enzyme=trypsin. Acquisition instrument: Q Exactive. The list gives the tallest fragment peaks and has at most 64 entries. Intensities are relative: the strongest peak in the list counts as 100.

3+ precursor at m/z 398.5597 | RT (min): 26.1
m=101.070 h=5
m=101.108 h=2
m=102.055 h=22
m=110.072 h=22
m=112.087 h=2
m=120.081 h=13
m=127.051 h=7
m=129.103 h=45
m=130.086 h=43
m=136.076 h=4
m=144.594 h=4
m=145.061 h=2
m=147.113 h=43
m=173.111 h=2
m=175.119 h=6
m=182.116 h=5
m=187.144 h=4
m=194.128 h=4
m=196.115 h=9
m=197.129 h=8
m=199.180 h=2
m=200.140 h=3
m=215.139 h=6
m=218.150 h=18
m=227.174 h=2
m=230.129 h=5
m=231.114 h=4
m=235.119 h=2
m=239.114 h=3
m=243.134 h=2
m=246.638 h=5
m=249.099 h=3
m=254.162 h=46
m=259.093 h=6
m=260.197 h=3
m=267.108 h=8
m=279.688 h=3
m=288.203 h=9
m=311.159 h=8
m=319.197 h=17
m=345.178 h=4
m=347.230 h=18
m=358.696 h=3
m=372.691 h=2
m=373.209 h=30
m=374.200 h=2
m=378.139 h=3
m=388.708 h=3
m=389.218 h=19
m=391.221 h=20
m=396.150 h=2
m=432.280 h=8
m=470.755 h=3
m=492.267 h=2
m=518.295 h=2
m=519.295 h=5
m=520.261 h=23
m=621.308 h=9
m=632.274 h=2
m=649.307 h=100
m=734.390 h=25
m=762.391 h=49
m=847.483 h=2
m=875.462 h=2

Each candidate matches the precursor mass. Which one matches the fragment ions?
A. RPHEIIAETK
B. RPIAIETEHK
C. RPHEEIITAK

The peptide is RPHEEIITAK (C).

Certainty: 99%
Fragment ions:
y(1)	147.113
y(2)	218.150
y(3)	319.197
y(4)	432.280
y(8)++	470.755
y(9)++	519.295
b(2)	254.162
b(3)	391.221
b(3)++	196.115
b(4)	520.261
b(5)	649.307
b(6)	762.391
b(7)	875.462
y(1)-H2O	129.103
y(1)-NH3	130.086
y(2)-H2O	200.140
b(3)-H2O	373.209
b(3)-NH3	374.200
b(5)-NH3	632.274
b(6)-H2O++	372.691
a(4)	492.267
a(5)	621.308
a(6)	734.390
a(7)	847.483
int. IT-CO	187.144
int. IT-H2O	197.129
int. II-CO	199.180
int. IT	215.139
int. II	227.174
int. PH	235.119
int. HE-CO	239.114
int. EI	243.134
int. HE-H2O	249.099
int. EE	259.093
int. HE	267.108
int. HEE-H2O	378.139
int. HEE	396.150
imm(K)	101.108
imm(E)	102.055
imm(H)	110.072
imm(R-NH3)	112.087